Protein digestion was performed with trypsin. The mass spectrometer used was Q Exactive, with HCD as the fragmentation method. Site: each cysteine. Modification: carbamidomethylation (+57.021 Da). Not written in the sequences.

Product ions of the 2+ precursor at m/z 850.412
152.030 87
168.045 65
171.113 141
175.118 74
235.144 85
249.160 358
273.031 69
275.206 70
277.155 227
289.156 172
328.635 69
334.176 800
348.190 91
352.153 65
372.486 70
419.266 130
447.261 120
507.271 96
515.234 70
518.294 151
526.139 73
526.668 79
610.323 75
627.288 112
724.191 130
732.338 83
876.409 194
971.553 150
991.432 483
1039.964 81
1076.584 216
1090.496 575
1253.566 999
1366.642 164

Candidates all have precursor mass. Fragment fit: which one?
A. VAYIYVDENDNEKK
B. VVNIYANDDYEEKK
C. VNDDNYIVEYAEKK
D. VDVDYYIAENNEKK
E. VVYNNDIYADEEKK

A: VAYIYVDENDNEKK. Count the b and y ions that match: 12 for A, 1 for B, 1 for C, 2 for D and 1 for E.

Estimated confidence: high, 99%
Labelled peaks: y10 at 1253.566 | b3 at 334.176 | y9 at 1090.496 | y8 at 991.432 | internal YI-CO at 249.160 | internal YI at 277.155 | y7 at 876.409 | y11 at 1366.642 | y4 at 518.294 | b2 at 171.113 | a4 at 419.266 | b4 at 447.261 | y10(2+) at 627.288 | internal AYI at 348.190 | b5 at 610.323 | y2 at 275.206